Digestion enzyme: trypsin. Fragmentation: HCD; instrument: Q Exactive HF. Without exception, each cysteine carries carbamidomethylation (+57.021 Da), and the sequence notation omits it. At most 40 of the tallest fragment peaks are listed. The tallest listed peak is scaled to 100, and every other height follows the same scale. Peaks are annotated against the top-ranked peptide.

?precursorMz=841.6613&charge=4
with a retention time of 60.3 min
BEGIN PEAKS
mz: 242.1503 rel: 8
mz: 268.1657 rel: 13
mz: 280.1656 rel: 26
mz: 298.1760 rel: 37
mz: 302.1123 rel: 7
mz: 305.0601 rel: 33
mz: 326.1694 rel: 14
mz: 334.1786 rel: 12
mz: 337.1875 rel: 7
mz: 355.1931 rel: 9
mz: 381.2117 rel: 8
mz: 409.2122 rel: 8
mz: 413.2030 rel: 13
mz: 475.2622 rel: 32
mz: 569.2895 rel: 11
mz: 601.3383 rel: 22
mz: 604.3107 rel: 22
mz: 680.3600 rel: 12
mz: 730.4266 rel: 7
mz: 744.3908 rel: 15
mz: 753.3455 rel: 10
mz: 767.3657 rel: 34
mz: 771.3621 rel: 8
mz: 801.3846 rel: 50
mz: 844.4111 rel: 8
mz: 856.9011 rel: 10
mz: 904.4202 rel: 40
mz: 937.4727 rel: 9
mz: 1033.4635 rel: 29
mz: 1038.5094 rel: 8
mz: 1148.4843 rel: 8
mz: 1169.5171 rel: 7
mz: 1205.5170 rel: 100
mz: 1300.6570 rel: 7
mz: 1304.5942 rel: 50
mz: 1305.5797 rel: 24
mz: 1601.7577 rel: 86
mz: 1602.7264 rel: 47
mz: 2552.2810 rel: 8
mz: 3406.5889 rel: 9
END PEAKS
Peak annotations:
- y4+, 475.2622
- y5+ +E, 604.3107
- y6+ +Y, 767.3657
- y7+ +H, 904.4202
- y8+ +E, 1033.4635
- y9+ +D, 1148.4843
- y10+ +G, 1205.5170
- y11+ +V, 1304.5942
- y14+ +PSI, 1601.7577
- y14++, 801.3846
- b3+ +GIY, 334.1786
- b6+ +PAV, 601.3383
- y15-NH3++, 856.9011
- int LQ, 242.1503
- int PAV, 268.1657
- int SPL-H2O, 280.1656
- int SPL, 298.1760
- int PLD, 326.1694
- int SPLD, 413.2030
- int PSIVGD, 569.2895
Candidate sequences:
#1 GIYPAVSPLDSTSTMLQPSIVGDEHYETAQR with an M+1 precursor | 85%
PTMs: none; Theoretical neutral mass: 3361.6136 Da; Bond coverage: 11 of 30; Measured neutral mass: 3362.616 Da (M+1 peak)